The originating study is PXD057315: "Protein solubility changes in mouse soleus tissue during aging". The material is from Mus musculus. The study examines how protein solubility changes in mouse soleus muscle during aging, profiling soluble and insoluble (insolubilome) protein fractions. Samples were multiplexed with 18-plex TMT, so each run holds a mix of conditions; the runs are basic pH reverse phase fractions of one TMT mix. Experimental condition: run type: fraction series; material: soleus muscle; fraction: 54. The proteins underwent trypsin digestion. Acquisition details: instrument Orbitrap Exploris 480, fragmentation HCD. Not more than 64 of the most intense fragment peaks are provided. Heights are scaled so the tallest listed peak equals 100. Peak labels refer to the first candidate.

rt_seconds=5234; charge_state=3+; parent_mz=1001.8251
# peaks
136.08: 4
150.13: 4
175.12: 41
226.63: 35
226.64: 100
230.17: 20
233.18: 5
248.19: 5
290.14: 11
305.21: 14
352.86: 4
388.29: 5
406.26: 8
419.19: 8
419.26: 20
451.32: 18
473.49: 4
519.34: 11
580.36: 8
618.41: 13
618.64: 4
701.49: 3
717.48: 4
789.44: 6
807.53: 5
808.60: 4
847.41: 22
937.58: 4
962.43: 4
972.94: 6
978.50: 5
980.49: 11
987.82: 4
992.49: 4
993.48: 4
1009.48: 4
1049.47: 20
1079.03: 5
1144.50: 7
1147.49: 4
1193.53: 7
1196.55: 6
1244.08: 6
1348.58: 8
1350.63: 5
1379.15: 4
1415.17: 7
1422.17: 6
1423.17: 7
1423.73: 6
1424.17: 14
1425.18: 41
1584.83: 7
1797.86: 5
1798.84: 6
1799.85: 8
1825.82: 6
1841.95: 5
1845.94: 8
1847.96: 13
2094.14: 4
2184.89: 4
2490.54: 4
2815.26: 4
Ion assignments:
- y(1) +R, 175.12
- y(2) +D, 290.14
- y(3) +E, 419.19
- y(7), 847.41
- y(8) +D, 962.43
- y(9) +S, 1049.47
- y(12) +PSD, 1348.58
- y(22) 2+, 1193.53
- b(1) +[+304.2071]-T, 406.26
- b(2) +L, 519.34
- b(3) +V, 618.41
- b(4) +V, 717.48
- b(18) 2+, 1079.03
- b(24) 2+, 1415.17
- imm Y, 136.08
- whole tag, 305.21
Candidates, best first:
  [+304.2071]-TLVVGSAESYTSRPSDSDVSLEEDR 90%
Mods: a TMTpro tag on the N-terminus | Calculated mass: 3002.4641 Da | Bonds covered: 11 of 24 | Source protein: Voltage-dependent L-type calcium channel subunit beta-1 (Cacnb1, A2A542) | Protein positions: 7-31 | Protein's organism: Mus musculus | Precursor neutral mass: 3002.453 Da